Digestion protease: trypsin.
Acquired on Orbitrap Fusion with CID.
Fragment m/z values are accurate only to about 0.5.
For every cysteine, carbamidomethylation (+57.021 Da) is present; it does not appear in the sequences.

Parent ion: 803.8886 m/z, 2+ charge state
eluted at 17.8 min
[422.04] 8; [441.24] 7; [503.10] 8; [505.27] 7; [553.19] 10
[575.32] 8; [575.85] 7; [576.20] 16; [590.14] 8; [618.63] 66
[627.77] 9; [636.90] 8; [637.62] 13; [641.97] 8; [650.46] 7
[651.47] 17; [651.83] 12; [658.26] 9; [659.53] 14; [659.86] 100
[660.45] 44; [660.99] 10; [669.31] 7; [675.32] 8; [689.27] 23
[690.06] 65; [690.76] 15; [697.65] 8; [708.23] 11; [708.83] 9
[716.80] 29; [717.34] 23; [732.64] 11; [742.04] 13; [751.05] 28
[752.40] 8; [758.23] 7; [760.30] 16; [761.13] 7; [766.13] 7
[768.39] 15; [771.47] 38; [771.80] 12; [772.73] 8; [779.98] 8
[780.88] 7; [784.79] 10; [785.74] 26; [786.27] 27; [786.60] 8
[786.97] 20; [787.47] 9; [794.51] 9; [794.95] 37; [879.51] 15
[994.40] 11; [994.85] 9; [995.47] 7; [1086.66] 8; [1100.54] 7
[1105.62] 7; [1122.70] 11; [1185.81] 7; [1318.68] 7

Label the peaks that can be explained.
y4 at 422.04 | y8 at 879.51 | y9 +D at 994.40 | y10 +Q at 1122.70 | y12 +PV at 1318.68 | y12^2 at 659.86 | y13^2 +N at 716.80 | y14^2 +S at 760.30 | y10-NH3 at 1105.62 | prec-H2O^2 at 794.95

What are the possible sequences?
SSNPVQDKNSQSTSK
Reliability: 99%